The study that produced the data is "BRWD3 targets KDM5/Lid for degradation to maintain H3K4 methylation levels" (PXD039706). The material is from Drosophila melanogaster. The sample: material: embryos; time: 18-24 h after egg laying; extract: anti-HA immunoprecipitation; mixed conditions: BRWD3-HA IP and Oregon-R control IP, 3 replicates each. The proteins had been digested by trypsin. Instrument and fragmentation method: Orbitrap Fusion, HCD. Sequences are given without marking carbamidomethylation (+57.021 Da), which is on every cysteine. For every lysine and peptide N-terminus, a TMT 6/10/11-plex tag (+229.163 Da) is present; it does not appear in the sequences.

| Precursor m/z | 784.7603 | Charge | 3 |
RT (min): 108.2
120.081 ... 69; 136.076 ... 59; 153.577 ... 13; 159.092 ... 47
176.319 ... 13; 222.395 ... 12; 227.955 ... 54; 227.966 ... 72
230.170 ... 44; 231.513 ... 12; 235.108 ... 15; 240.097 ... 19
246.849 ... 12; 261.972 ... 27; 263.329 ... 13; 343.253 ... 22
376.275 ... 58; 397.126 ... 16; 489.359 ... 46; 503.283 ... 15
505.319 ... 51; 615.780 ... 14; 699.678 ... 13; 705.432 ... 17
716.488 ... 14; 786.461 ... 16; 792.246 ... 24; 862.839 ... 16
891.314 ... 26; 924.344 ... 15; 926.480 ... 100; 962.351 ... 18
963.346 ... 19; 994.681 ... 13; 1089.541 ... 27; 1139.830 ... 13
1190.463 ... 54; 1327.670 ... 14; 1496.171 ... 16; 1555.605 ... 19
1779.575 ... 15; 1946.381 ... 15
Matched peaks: 376.275 is y1, 489.359 is y2, 716.488 is y4, 343.253 is b1, 926.480 is b6, 1089.541 is b7, 120.081 is immonium F, 136.076 is immonium Y, 159.092 is immonium W, 230.170 is intact tag
Suggested sequence: LGFTYDYVFDWNLLK
Estimated probability: 90%
Mods: only the fixed ones
Calculated monoisotopic mass: 2351.2608 Da
Intensity explained: 42%
Backbone bonds with an ion: 6 of 14
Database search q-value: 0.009
Species: Drosophila melanogaster
Precursor neutral mass: 2351.259 Da